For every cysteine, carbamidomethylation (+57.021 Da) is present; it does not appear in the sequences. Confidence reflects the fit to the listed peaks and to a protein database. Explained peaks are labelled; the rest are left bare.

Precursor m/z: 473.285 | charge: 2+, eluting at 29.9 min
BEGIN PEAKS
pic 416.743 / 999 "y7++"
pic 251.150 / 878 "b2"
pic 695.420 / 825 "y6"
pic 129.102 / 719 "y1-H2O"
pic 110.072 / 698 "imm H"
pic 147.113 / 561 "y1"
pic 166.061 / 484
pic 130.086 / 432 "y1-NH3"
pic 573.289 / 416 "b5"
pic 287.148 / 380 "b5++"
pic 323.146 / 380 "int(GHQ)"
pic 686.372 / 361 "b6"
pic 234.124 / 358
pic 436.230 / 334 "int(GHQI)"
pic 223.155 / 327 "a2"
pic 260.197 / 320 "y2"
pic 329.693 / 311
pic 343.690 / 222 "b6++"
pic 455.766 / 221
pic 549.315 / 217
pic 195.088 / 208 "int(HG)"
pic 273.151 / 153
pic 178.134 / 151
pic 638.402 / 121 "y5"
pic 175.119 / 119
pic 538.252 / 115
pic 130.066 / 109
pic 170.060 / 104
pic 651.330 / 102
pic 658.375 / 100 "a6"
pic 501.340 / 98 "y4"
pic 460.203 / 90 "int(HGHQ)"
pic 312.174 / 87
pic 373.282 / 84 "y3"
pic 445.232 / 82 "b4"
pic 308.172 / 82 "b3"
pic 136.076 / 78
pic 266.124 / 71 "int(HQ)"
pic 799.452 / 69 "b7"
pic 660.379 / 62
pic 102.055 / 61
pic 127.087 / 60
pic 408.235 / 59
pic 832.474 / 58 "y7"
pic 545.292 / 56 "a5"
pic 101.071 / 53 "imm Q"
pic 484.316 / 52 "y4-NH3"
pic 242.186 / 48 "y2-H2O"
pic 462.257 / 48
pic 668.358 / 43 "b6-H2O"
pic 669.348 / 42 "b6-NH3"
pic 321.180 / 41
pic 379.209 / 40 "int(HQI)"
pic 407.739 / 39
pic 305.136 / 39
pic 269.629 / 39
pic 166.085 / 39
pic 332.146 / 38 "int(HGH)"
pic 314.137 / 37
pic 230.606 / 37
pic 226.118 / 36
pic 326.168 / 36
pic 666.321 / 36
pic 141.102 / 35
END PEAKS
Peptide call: LHGHQILK, probability 99%
Mods: none | Monoisotopic mass: 944.5556 Da | Intensity explained: 74% | Cleavages seen: 7 of 7 | Protein: Nuclear pore membrane glycoprotein 210-like (NUP210L, Q5VU65) | Location: 850-857 | Observed mass: 944.555 Da

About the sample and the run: This sample is of Homo sapiens origin. Conditions of this sample: material: ejaculated spermatozoa. The digestion used trypsin. Ions fragmented via HCD.